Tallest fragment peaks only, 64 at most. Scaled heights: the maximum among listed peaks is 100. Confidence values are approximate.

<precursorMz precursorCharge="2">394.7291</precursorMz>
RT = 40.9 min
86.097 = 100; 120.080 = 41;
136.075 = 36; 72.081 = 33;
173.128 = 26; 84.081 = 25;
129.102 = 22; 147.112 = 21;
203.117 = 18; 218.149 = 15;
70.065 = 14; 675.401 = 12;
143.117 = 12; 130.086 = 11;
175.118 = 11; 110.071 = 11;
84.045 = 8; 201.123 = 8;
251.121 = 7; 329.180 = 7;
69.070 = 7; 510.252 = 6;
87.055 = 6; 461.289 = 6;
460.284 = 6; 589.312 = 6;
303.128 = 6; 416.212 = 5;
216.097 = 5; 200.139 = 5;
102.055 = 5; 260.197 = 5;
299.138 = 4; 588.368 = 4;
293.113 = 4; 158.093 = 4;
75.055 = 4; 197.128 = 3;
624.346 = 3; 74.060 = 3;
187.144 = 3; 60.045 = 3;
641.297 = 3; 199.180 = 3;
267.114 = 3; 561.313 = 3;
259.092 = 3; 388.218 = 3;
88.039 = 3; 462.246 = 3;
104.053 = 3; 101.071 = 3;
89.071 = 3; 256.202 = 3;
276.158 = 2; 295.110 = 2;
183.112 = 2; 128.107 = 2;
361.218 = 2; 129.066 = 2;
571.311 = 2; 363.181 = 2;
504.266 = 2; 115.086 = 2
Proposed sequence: KAEEIAK [moderate, 80%] or something unlisted [very low, 20%]
Marked peaks: {"immonium L/I": 86.097, "immonium K-NH3": 84.081, "y1-H2O": 129.102, "y1": 147.112, "y2": 218.149, "y1-NH3": 130.086, "immonium E-H2O": 84.045, "y2-NH3": 201.123, "b3": 329.180, "y5": 589.312, "b2": 200.139, "immonium E": 102.055, "b2-NH3": 183.112, "b5": 571.311}

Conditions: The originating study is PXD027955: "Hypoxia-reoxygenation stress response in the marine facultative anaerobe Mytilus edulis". The sample derives from Mytilus edulis. Conditions of this sample: material: digestive gland mitochondria; extract: phosphoprotein enrichment; treatment: hypoxia-reoxygenation (10 min anoxia, 15 min reoxygenation). The protein sample was treated with trypsin for digestion. Acquisition was done on Q Exactive.